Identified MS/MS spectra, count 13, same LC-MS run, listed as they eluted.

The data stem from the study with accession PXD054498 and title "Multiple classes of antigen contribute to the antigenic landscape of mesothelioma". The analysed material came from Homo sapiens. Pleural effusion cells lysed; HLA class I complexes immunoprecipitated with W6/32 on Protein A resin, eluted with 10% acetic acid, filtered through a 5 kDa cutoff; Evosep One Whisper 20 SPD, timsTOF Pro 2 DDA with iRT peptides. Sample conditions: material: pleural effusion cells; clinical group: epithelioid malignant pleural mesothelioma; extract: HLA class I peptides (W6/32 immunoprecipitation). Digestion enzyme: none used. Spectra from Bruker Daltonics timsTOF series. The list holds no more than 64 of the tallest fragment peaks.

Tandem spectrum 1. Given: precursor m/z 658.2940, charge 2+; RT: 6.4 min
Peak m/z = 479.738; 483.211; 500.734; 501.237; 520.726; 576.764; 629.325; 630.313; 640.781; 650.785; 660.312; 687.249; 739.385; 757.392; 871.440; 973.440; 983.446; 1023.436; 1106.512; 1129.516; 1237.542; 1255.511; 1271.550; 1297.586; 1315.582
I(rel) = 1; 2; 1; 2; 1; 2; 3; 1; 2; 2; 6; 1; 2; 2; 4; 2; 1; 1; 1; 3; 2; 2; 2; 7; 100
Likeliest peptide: GEEENQKRYY
Estimated confidence: 90%
Formula: C56H82N16O21
Precursor error: -8.0 ppm
Matched intensity: 76%
Measured neutral mass: 1314.573 Da
What each peak is: y7²⁺ 500.73 | y3 501.24 | y4 629.33 | b6 687.25 | y5 757.39 | y6 871.44 | y7-NH3 983.45 | y8 1129.52 | parent 1315.58

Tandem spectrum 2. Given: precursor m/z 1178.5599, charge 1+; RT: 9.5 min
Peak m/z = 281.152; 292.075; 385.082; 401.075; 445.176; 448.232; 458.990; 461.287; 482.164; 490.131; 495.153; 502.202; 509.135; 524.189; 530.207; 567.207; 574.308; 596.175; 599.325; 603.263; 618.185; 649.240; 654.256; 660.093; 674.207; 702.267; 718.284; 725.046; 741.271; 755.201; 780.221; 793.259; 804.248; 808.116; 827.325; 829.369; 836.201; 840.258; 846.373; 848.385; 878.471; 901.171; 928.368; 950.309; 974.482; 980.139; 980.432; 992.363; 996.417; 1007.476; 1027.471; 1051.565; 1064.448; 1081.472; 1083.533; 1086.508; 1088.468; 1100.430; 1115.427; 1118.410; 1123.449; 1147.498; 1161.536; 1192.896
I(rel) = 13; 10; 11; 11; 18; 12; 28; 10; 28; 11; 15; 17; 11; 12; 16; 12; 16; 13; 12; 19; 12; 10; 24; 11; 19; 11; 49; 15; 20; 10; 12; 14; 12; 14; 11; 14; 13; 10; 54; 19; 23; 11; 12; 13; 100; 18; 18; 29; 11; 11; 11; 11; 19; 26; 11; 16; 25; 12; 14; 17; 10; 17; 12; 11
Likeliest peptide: GEDVETSKKW
Estimated confidence: 90%
Formula: C51H79N13O19
Precursor error: -7.5 ppm
Matched intensity: 23%
Measured neutral mass: 1177.553 Da
What each peak is: y3 461.29 | b5 530.21 | b7 718.28 | b8-NH3 829.37 | b8 846.37 | b9 974.48 | parent-NH3 1161.54

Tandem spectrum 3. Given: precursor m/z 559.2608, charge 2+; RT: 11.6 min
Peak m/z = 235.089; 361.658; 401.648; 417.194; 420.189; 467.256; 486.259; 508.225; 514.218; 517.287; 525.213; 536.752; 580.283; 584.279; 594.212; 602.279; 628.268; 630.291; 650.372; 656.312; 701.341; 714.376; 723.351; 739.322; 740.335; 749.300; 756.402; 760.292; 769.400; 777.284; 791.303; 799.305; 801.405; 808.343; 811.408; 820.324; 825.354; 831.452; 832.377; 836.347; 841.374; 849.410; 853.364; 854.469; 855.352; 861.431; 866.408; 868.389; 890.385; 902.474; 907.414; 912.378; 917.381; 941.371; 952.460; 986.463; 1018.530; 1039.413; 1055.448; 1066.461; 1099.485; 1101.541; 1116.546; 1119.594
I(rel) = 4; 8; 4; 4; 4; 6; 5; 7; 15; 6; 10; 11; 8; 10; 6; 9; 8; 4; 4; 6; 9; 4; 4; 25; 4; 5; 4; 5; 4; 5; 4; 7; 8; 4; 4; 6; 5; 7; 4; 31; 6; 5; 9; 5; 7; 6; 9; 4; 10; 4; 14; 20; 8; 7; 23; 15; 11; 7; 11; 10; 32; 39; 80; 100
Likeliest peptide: NHNMNKNVF
Estimated confidence: 99%
Formula: C47H72N16O14S
Precursor error: -5.7 ppm
Matched intensity: 19%
Measured neutral mass: 1116.507 Da
What each peak is: b2-NH3 235.09 | b6-NH3²⁺ 361.66 | b5-NH3 594.21 | b6 739.32 | b6 13C 740.34 | b7-NH3 836.35 | y7-NH3 849.41 | b7 853.36 | y7 866.41 | b8 952.46 | y8-NH3 986.46

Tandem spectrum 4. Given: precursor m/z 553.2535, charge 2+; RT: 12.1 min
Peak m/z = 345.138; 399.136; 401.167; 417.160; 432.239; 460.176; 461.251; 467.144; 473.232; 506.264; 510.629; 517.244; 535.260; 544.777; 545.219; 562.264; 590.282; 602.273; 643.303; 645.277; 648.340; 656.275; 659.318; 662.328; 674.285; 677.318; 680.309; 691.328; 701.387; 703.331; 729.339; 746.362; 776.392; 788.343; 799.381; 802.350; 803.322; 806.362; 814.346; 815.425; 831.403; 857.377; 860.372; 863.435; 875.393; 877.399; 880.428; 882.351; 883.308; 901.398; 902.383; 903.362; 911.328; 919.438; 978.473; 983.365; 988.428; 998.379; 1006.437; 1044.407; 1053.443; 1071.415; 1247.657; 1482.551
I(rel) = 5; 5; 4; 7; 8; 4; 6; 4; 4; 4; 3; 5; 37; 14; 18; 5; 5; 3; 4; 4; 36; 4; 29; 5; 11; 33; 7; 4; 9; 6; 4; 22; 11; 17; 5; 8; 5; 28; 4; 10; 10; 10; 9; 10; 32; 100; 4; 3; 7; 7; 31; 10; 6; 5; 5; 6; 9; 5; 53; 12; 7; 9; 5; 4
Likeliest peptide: VEAESEQKW
Estimated confidence: 99%
Formula: C48H72N12O18
Precursor error: -14.7 ppm
Matched intensity: 41%
Measured neutral mass: 1104.492 Da
What each peak is: int SEQ 345.14 | int EAES 417.16 | y3 461.25 | int SEQK 473.23 | y4 590.28 | b6 645.28 | y5-H2O 659.32 | y5 677.32 | y6-H2O 788.34 | y6 806.36 | y7-NH3 860.37 | y7 877.40 | b8 901.40 | y8-H2O 988.43 | y8 1006.44

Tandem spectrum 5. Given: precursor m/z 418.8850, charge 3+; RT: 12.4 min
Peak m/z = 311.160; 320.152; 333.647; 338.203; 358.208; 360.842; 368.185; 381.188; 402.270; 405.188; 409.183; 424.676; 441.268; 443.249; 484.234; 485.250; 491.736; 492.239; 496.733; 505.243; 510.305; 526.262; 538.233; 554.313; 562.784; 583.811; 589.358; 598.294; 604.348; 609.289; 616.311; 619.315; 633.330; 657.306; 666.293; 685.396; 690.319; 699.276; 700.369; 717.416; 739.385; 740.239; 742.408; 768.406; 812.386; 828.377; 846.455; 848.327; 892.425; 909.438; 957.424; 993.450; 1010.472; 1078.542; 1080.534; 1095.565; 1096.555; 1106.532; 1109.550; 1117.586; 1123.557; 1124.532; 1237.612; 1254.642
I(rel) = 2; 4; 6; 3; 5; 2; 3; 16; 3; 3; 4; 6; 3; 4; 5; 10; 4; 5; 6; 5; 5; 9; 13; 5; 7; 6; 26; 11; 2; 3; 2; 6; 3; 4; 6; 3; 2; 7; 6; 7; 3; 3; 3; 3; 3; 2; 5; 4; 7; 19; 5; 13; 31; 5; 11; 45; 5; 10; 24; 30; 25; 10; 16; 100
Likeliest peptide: HRDEQSRTLL
Estimated confidence: 99%
Formula: C51H87N19O18
Precursor error: -11.5 ppm
Matched intensity: 61%
Measured neutral mass: 1253.633 Da
What each peak is: b5²⁺ 333.65 | a3 381.19 | b3 409.18 | b8-H2O²⁺ 496.73 | b4 538.23 | y5 589.36 | b5 666.29 | y6-NH3 700.37 | y6 717.42 | y7 846.46 | b7 909.44 | b8-NH3 993.45 | b8 1010.47 | a9 1095.57 | a9 13C 1096.56 | b9-NH3 1106.53 | y9 1117.59 | b9 1123.56 | parent 1254.64

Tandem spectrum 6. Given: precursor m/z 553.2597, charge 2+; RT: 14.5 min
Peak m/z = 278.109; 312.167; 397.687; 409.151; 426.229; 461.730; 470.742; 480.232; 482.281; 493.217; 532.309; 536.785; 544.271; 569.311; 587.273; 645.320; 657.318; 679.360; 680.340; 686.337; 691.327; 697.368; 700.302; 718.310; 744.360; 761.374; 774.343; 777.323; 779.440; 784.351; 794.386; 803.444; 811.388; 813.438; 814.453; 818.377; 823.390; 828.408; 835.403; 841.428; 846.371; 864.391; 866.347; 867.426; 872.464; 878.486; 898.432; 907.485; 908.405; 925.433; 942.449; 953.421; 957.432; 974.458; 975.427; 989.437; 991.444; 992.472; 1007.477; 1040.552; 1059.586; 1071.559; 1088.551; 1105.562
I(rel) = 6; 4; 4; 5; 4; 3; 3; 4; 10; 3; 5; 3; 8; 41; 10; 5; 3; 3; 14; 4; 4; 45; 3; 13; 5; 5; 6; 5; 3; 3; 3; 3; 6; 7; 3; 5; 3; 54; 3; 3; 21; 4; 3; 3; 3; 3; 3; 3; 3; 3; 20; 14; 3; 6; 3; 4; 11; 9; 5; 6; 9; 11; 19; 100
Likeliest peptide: YNMQSGIHR
Estimated confidence: 99%
Formula: C46H72N16O14S
Precursor error: -7.8 ppm
Matched intensity: 35%
Measured neutral mass: 1104.505 Da
What each peak is: b2 278.11 | b3 409.15 | y4 482.28 | y5 569.31 | y6-H2O 679.36 | y6-NH3 680.34 | y6 697.37 | b7-NH3 777.32 | y7-NH3 811.39 | y7 828.41 | y8 942.45

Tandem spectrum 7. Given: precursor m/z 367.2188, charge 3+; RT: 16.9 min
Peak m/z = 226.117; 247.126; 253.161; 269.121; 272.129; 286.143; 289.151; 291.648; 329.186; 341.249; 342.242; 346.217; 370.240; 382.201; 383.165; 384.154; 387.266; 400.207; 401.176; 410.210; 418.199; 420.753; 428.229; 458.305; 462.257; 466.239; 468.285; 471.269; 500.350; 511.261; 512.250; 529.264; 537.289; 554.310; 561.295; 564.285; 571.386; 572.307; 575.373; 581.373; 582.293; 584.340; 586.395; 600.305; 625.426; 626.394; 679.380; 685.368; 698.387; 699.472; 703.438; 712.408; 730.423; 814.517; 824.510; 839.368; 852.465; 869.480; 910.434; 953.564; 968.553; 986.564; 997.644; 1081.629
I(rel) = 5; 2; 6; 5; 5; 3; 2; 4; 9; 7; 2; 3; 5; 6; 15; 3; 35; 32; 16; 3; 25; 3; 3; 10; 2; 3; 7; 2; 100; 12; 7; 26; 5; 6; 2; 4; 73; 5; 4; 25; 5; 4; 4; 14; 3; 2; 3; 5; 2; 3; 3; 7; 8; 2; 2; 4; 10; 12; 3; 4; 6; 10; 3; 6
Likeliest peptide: ERDKALRVL
Estimated confidence: 99%
Formula: C47H86N16O14
Precursor error: -14.9 ppm
Matched intensity: 60%
Measured neutral mass: 1098.635 Da
What each peak is: b2-NH3 269.12 | int RD 272.13 | b2 286.14 | b5-H2O²⁺ 291.65 | y3-NH3 370.24 | b3-H2O 383.17 | b3-NH3 384.15 | y3 387.27 | b3 401.18 | int RDKA 471.27 | y4 500.35 | b4-H2O 511.26 | b4-NH3 512.25 | b4 529.26 | y5 571.39 | a5 572.31 | b5-H2O 582.29 | b5 600.31 | y6 699.47 | y7 814.52 | b7-NH3 852.47 | b7 869.48 | y8-NH3 953.56 | b8 968.55

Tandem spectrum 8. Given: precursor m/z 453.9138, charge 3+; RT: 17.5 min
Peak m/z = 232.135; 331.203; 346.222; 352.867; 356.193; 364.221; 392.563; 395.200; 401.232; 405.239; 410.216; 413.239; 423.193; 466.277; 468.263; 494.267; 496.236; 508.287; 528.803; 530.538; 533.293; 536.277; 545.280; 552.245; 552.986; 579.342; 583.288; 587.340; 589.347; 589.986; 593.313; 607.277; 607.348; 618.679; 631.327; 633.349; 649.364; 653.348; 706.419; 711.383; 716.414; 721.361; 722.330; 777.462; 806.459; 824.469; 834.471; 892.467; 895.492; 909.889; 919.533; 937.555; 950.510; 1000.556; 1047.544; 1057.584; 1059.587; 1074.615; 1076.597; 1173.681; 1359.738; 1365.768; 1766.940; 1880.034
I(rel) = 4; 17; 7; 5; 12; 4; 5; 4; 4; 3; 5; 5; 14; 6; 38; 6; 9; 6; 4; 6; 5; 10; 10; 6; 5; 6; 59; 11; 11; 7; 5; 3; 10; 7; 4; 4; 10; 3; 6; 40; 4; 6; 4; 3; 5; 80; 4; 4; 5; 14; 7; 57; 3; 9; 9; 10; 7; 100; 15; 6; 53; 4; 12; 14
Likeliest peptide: DAVHLLKDHVGR
Estimated confidence: 99%
Formula: C59H98N20O17
Precursor error: -16.4 ppm
Matched intensity: 69%
Measured neutral mass: 1358.720 Da
What each peak is: y2 232.14 | y3 331.20 | y6²⁺ 356.19 | a4 395.20 | b4 423.19 | y4 468.26 | int LKDH 494.27 | a5 508.29 | y9-H2O²⁺ 528.80 | b5 536.28 | y5 583.29 | y10²⁺ 587.34 | b11²⁺ 593.31 | b6 649.36 | y6 711.38 | b7 777.46 | y7-H2O 806.46 | y7 824.47 | b8 892.47 | y8-H2O 919.53 | y8 937.56 | y9-NH3 1057.58 | y9 1074.62 | y10 1173.68 | parent 1359.74

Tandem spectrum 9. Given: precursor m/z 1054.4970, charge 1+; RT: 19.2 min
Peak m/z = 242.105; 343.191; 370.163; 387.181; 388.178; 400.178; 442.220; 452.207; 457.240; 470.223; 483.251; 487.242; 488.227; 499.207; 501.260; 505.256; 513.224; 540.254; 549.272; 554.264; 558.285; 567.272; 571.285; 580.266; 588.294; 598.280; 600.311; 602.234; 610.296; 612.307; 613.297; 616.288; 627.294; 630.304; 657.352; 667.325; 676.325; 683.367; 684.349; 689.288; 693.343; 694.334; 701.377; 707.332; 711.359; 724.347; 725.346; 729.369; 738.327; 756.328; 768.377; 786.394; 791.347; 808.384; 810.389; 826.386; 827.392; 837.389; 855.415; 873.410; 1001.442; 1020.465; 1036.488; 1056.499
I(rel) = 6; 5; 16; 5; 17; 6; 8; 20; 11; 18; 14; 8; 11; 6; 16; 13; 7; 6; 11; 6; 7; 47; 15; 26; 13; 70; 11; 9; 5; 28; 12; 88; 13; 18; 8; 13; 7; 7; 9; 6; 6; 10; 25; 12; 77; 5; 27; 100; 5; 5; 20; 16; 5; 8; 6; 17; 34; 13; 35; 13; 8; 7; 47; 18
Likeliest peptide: EVTGTQIGSY
Estimated confidence: 99%
Formula: C45H71N11O18
Precursor error: -7.7 ppm
Matched intensity: 60%
Measured neutral mass: 1053.490 Da
What each peak is: int TQI 343.19 | b4 387.18 | int TGTQ 388.18 | b5-H2O 470.22 | b5 488.23 | y5-H2O 549.27 | y5 567.27 | a6 588.29 | b6-H2O 598.28 | b6 616.29 | a7 701.38 | y7-H2O 707.33 | b7-H2O 711.36 | y7 725.35 | b7 729.37 | b8-H2O 768.38 | b8 786.39 | y8-H2O 808.38 | y8 826.39 | b9-H2O 855.42 | b9 873.41 | parent-H2O 1036.49

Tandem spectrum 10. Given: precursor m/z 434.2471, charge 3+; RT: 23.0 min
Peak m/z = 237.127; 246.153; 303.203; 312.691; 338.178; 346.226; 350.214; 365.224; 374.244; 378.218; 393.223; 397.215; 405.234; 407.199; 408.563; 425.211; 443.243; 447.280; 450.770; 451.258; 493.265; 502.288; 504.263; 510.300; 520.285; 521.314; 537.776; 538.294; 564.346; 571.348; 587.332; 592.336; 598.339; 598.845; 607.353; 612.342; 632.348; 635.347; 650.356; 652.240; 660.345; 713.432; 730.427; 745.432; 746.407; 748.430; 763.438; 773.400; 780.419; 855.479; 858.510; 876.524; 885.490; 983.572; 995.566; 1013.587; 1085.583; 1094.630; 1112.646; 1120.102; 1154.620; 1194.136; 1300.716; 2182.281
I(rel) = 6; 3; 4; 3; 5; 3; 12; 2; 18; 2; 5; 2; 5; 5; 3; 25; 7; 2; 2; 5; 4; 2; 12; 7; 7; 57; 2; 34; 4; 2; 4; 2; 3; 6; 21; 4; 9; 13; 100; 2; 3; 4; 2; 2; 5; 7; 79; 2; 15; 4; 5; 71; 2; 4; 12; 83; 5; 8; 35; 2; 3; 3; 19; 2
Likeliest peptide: STVHLIEFARK
Estimated confidence: 99%
Formula: C59H97N17O16
Precursor error: -8.0 ppm
Matched intensity: 83%
Measured neutral mass: 1299.719 Da
What each peak is: int TVH 338.18 | int VHL 350.21 | y3 374.24 | a4 397.22 | y10³⁺ 405.23 | b4-H2O 407.20 | b4 425.21 | int TVHL 451.26 | int HLIE 493.27 | a5 510.30 | b5-H2O 520.29 | y4 521.31 | b5 538.29 | y10-H2O²⁺ 598.34 | y10²⁺ 607.35 | y5-H2O 632.35 | y5 650.36 | y6-H2O 745.43 | y6-NH3 746.41 | y6 763.44 | b7 780.42 | y7-H2O 858.51 | y7 876.52 | y8-H2O 995.57 | y8 1013.59 | y9-H2O 1094.63 | y9 1112.65 | b10 1154.62 | parent 1300.72

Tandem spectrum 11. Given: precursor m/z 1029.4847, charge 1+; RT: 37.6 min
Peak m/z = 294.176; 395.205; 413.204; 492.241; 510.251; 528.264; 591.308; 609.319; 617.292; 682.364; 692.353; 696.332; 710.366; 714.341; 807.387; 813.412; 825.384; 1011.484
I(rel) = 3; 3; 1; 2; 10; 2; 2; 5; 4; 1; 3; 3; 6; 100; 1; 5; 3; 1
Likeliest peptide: ESVPPVTDW
Estimated confidence: 99%
Formula: C47H68N10O16
Precursor error: -3.9 ppm
Matched intensity: 97%
Measured neutral mass: 1028.477 Da
What each peak is: int VPP 294.18 | b4 413.20 | b5-H2O 492.24 | b5 510.25 | b6-H2O 591.31 | b6 609.32 | y5 617.29 | a7 682.36 | b7-H2O 692.35 | y6-H2O 696.33 | b7 710.37 | y6 714.34 | b8-H2O 807.39 | y7 813.41 | b8 825.38 | parent-H2O 1011.48

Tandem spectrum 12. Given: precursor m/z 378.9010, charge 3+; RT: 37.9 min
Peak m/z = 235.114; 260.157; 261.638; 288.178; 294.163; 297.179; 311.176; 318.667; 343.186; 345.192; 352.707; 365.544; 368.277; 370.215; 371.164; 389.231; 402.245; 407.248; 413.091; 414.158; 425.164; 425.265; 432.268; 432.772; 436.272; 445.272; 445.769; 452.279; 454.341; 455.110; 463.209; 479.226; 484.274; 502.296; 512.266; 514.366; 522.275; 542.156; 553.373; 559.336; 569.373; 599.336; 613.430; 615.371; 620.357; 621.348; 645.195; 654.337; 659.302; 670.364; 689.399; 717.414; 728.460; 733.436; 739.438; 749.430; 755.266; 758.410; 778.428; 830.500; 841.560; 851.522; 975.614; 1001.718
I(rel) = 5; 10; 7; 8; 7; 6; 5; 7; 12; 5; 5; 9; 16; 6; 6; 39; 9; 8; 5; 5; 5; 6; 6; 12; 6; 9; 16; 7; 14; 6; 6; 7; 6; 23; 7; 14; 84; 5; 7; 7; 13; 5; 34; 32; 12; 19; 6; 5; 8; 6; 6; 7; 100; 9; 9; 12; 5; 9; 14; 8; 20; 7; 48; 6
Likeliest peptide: RHLDVRILL
Estimated confidence: 90%
Formula: C51H91N17O12
Precursor error: -19.5 ppm
Matched intensity: 45%
Measured neutral mass: 1133.681 Da
What each peak is: b4²⁺ 261.64 | b2 294.16 | b5²⁺ 311.18 | b6²⁺ 389.23 | b3 407.25 | b7²⁺ 445.77 | b8²⁺ 502.30 | y4 514.37 | b4 522.28 | y5 613.43 | b5 621.35 | y6 728.46 | y7 841.56

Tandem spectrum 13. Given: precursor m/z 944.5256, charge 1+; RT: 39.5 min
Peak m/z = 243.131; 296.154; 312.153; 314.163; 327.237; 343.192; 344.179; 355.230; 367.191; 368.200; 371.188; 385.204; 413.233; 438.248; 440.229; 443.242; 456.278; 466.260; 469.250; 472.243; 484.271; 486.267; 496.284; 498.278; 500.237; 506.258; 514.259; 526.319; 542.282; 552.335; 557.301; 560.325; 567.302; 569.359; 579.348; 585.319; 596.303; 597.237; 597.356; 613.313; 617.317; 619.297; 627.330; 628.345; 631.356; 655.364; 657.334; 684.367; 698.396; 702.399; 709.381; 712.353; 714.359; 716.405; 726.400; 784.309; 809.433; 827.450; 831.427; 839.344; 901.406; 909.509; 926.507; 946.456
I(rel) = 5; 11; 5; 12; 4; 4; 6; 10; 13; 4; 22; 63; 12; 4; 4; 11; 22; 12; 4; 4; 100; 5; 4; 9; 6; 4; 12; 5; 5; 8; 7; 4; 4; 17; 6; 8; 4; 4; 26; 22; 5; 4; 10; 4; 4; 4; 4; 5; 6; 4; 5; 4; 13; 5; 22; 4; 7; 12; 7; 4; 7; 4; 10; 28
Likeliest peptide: EIAAVIETV
Estimated confidence: 99%
Formula: C42H73N9O15
Precursor error: -4.5 ppm
Matched intensity: 58%
Measured neutral mass: 943.518 Da
What each peak is: b2 243.13 | b3 314.16 | int IET 344.18 | int IAAV 355.23 | b4-H2O 367.19 | b4-H2O 13C 368.20 | b4 385.20 | int AVIE 413.23 | y4-H2O 443.24 | a5 456.28 | b5-H2O 466.26 | b5 484.27 | y5 560.33 | a6 569.36 | b6-H2O 579.35 | b6 597.36 | y6 631.36 | a7 698.40 | y7 702.40 | b7 726.40 | b8-H2O 809.43 | b8 827.45 | parent-H2O 926.51